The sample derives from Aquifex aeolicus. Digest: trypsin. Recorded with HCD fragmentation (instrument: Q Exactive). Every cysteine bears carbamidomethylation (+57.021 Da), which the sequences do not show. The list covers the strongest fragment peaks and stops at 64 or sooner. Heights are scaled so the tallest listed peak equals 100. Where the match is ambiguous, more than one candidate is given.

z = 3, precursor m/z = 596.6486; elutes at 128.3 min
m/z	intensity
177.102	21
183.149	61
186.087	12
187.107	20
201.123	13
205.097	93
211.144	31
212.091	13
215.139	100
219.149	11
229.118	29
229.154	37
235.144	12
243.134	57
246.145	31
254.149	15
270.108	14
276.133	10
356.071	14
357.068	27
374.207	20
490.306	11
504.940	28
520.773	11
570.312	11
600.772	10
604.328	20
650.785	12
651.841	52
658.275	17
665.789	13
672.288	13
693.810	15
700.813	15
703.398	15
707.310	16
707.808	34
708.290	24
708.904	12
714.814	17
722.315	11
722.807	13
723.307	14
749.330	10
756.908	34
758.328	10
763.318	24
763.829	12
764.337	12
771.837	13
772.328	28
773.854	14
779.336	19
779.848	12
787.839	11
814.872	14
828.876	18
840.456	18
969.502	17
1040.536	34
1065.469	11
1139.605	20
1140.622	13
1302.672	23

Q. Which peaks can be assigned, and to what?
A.
a2: 177.102
b2: 205.097
b3: 276.133
internal PIY: 374.207
y13+++: 504.940
y9++: 520.773
y10++: 570.312
y5: 604.328
y11++: 651.841
y6: 703.398
y13++: 756.908
y7: 840.456
y8: 969.502
y9: 1040.536
y10: 1139.605
y11: 1302.672

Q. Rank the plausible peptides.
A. FGAPIYVAEHVLEQSK (very high)